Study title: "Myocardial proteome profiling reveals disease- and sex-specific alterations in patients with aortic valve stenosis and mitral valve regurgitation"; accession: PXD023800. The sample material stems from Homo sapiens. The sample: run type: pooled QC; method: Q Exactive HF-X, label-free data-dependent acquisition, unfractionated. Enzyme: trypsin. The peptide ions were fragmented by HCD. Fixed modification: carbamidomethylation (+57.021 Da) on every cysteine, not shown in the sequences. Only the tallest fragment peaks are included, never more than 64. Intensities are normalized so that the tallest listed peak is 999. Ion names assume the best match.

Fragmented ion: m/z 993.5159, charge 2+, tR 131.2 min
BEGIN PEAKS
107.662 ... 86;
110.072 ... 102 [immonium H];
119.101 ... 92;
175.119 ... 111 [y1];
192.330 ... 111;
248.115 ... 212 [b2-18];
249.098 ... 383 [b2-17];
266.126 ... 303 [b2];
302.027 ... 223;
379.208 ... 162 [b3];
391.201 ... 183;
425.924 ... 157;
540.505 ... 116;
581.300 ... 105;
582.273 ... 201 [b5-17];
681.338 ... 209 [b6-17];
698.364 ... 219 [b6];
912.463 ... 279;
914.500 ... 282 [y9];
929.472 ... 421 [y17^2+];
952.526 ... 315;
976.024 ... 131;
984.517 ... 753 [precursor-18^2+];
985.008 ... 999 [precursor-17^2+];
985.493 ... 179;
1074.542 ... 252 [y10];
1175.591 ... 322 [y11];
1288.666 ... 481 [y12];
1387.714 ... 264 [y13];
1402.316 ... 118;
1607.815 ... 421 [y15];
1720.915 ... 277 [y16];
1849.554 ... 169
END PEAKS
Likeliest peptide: QHLGYVLTCPSNLGTGLR
Reliability: very strong, 99%
Calculated mass: 1985.0153 Da
Intensity explained: 74%
Backbone bonds with an ion: 9 of 17
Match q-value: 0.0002
Protein match: Creatine kinase M-type (CKM, P06732)
Residues: 275-292
Species: Homo sapiens
Termini: one end was not made by the enzyme
Residues the ladder does not order: G4-Y5, P10-L17